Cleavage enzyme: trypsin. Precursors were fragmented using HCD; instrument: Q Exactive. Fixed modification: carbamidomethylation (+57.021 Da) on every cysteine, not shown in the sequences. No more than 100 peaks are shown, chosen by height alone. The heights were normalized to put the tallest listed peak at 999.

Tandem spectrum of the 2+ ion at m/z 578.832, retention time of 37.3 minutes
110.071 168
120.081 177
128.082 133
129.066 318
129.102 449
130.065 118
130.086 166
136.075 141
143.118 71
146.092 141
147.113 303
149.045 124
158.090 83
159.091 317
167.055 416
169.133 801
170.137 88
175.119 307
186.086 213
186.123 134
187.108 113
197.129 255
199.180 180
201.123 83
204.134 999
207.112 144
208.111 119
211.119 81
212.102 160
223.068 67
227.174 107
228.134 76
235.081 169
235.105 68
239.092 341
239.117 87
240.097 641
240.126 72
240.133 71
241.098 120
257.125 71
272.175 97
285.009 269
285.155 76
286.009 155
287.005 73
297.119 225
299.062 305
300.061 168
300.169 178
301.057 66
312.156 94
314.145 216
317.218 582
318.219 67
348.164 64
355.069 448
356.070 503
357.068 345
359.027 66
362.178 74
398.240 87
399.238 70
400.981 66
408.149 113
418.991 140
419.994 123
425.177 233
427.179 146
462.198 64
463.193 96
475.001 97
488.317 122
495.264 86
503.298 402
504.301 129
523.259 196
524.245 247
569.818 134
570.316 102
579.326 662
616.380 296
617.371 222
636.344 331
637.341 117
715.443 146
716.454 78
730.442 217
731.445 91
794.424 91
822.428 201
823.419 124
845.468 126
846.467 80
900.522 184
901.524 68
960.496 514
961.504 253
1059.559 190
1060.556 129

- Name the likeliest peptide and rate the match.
  QQGQVLWLGK (confidence 90%)

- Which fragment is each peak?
  - 147.113: y1
- 204.134: y2
- 317.218: y3
- 503.298: y4
- 616.380: y5
- 715.443: y6
- 900.522: y8
- 257.125: b2
- 314.145: b3
- 129.102: y1-H2O
- 130.086: y1-NH3
- 186.123: y2-H2O
- 187.108: y2-NH3
- 239.117: b2-H2O
- 240.097: b2-NH3
- 297.119: b3-NH3
- 425.177: b4-NH3
- 523.259: b5-H2O
- 524.245: b5-NH3
- 636.344: b6-H2O
- 822.428: b7-H2O
- 569.818: prec-H2O^2
- 285.155: internal GQV
- 398.240: internal GQVL
- 399.238: internal VLW
- 159.091: Imm-W
- 241.098: b2-NH3+i
- 318.219: y3+i
- 504.301: y4+i
- 570.316: prec-H2O^2+i
- 901.524: y8+i

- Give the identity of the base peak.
  m/z 204.134: y2, the last 2 residues (GK), charge 1+.

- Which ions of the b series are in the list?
  b2 and b3.

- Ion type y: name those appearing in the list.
  y1, y2, y3, y4, y5, y6 and y8.